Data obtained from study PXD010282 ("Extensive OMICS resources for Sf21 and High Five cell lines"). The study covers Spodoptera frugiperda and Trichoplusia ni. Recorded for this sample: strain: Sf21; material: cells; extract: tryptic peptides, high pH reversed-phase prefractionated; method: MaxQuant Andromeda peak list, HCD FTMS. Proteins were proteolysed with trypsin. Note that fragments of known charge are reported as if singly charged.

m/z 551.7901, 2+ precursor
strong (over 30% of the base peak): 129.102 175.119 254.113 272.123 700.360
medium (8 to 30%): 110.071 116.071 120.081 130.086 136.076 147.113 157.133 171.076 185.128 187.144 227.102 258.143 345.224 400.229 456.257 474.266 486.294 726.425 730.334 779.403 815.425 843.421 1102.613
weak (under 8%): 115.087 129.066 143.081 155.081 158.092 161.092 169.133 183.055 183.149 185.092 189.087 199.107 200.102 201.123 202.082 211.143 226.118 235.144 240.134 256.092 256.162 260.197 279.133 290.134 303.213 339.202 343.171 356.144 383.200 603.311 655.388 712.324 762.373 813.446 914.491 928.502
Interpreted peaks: [(158.09, "y1-NH3"), (161.09, "a2"), (171.08, "b2-H2O"), (175.12, "y1"), (189.09, "b2"), (272.12, "b3-H2O"), (290.13, "b3"), (345.22, "y3"), (356.14, "int(PEE)"), (456.26, "y4-H2O"), (474.27, "y4"), (603.31, "y5"), (700.36, "y6"), (813.45, "y7"), (914.49, "y8")]
Match: STTIPEELGR
Est. probability: 99%
PTMs: none
Calculated mass: 1101.5666 Da
Precursor mass error: -0.9 ppm
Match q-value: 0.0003
Observed mass: 1101.566 Da